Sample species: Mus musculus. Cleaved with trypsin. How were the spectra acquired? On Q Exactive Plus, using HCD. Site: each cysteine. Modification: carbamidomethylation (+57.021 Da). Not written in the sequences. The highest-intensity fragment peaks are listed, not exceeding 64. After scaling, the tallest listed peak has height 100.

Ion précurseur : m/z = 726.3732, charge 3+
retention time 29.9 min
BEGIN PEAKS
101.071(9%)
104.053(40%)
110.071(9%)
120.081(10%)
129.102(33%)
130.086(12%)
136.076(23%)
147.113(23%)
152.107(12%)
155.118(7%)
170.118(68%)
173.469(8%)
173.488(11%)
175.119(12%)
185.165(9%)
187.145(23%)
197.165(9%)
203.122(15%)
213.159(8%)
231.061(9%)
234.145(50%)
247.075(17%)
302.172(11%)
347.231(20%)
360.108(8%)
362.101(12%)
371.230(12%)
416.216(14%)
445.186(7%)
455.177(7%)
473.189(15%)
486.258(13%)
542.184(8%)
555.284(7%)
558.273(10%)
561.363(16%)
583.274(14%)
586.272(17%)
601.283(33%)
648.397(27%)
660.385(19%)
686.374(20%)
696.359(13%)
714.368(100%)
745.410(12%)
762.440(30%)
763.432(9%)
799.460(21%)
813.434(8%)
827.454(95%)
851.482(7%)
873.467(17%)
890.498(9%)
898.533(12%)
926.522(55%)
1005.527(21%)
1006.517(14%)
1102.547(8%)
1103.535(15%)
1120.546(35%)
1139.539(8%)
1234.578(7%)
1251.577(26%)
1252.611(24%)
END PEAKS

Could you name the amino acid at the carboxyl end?
K = lysine.

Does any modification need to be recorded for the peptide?
Yes; hydroxyisobutyrylation on K15.

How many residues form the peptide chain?
Peptide length = 18 residues.

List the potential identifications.
1. KLEDDILVMDDQNSK(+86.04)LSK	probable, 90%

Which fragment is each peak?
714.368 b(6), 827.454 b(7), 926.522 b(8), 234.145 y(2), 104.053 M immonium, 1120.546 y(9), 129.102 y(1)-H2O, 601.283 b(5), 762.440 y(6), 648.397 y(5), 1251.577 y(10), 147.113 y(1), 1005.527 y(8), 799.460 a(7), 347.231 y(3), 686.374 a(6), 873.467 y(7)-NH3, 247.075 internal MD, 561.363 y(4), 1103.535 y(9)-NH3, 473.189 internal LEDD, 416.216 internal NSK(+86.04), 583.274 b(5)-H2O, 486.258 b(4), 696.359 b(6)-H2O, 130.086 y(1)-NH3, 371.230 b(3), 362.101 internal MDD, 745.410 y(6)-NH3, 898.533 a(8), 302.172 internal SK(+86.04), 231.061 internal DD, 185.165 internal LV-CO, 890.498 y(7), 101.071 Q immonium, 213.159 internal LV, 1102.547 y(9)-H2O, 360.108 internal EDD, 1234.578 y(10)-NH3